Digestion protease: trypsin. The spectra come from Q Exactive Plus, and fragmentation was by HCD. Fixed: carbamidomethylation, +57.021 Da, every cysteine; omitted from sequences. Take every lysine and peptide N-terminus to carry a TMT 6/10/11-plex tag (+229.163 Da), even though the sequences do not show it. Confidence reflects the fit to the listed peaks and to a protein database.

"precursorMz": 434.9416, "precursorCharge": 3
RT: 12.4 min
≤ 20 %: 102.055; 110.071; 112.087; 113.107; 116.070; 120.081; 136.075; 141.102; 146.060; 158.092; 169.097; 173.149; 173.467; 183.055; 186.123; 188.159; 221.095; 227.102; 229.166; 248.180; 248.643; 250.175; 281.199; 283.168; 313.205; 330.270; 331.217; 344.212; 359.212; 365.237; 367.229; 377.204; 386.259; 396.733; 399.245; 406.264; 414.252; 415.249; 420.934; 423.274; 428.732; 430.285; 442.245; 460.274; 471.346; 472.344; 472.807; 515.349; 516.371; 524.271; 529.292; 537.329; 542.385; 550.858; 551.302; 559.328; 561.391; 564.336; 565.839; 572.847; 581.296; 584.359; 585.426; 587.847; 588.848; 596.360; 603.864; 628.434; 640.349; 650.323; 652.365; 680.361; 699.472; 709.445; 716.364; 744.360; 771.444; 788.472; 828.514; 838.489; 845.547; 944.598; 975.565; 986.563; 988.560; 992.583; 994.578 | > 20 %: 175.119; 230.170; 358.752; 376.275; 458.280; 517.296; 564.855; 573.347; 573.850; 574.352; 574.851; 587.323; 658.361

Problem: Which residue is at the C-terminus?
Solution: Arginine (R)

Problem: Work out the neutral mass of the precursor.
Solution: Result 1301.803 Da; calc: (m/z − 1.00728) × 3.

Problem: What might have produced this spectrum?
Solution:
- EVEALKR	secure, 99%

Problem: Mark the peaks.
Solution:
| m/z | ion |
|---|---|
| 102.055 | imm. E |
| 112.087 | imm. R-NH3 |
| 158.092 | y1-NH3 |
| 175.119 | y1 |
| 230.170 | tag ion |
| 331.217 | a1 |
| 358.752 | y4++ |
| 359.212 | b1 |
| 423.274 | y5++ |
| 430.285 | a2 |
| 458.280 | b2 |
| 472.807 | y6++ |
| 515.349 | y2-NH3 |
| 542.385 | internal ALK |
| 559.328 | a3 |
| 564.855 | b6++ |
| 587.323 | b3 |
| 628.434 | y3-NH3 |
| 640.349 | b4-H2O |
| 658.361 | b4 |
| 699.472 | y4-NH3 |
| 771.444 | b5 |
| 828.514 | y5-NH3 |
| 845.547 | y5 |
| 944.598 | y6 |

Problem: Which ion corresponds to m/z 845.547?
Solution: The identity of the m/z 845.547 peak is y5: the last 5 residues (EALKR), charge 1+.

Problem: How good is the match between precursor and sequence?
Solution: Compared with the calculated m/z (434.9430), the error amounts to -3.3 ppm.